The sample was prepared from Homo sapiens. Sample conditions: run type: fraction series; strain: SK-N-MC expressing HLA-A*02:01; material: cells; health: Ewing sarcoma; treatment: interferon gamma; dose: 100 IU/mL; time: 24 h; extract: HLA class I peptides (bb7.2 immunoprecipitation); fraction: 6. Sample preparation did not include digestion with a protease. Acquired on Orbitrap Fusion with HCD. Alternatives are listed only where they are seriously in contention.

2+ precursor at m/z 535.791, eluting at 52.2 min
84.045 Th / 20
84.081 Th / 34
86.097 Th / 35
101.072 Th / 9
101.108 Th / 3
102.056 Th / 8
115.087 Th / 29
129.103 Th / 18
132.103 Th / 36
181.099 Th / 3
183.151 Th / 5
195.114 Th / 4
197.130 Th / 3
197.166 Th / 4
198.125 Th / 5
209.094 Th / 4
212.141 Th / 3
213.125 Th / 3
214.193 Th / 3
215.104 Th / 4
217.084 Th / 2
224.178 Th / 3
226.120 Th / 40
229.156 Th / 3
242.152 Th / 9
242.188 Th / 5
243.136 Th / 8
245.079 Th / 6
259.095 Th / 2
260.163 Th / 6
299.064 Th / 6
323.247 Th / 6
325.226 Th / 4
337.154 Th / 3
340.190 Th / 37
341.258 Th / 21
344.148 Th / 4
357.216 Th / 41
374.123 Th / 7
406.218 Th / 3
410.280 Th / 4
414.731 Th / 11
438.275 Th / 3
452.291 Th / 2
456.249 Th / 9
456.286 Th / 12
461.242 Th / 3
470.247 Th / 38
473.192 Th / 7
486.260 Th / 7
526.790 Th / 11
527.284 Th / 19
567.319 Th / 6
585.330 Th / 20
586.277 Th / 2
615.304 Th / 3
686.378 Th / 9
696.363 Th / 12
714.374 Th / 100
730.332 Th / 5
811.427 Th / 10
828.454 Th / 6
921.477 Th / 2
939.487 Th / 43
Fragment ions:
132.10	y1
260.16	y2
357.22	y3
486.26	y4
615.30	y5
730.33	y6
242.19	b2
341.26	b3
456.29	b4
585.33	b5
714.37	b6
811.43	b7
406.22	b7++
939.49	b8
470.25	b8++
242.15	y2-H2O
243.14	y2-NH3
340.19	y3-NH3
224.18	b2-H2O
323.25	b3-H2O
438.28	b4-H2O
567.32	b5-H2O
696.36	b6-H2O
921.48	b8-H2O
461.24	b8-H2O++
101.11	a1
214.19	a2
686.38	a6
526.79	parent-H2O++
527.28	parent-NH3++
198.13	internal PQ-CO
215.10	internal VD
217.08	internal DE-CO
226.12	internal PQ
245.08	internal DE
259.10	internal EE
344.15	internal VDE
374.12	internal DEE
473.19	internal VDEE
84.05	Imm-E-H2O
84.08	Imm-K-NH3
86.10	Imm-L/I
101.07	Imm-Q
102.06	Imm-E
First choice: KLVDEEPQL
Estimated confidence: 99%
Other contenders: nothing close
PTMs: none
Bonds covered: 7 of 8
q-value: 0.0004
From protein: ATP-binding cassette sub-family F member 2 (ABCF2, Q9UG63)
Species: Homo sapiens
Observed mass: 1069.567 Da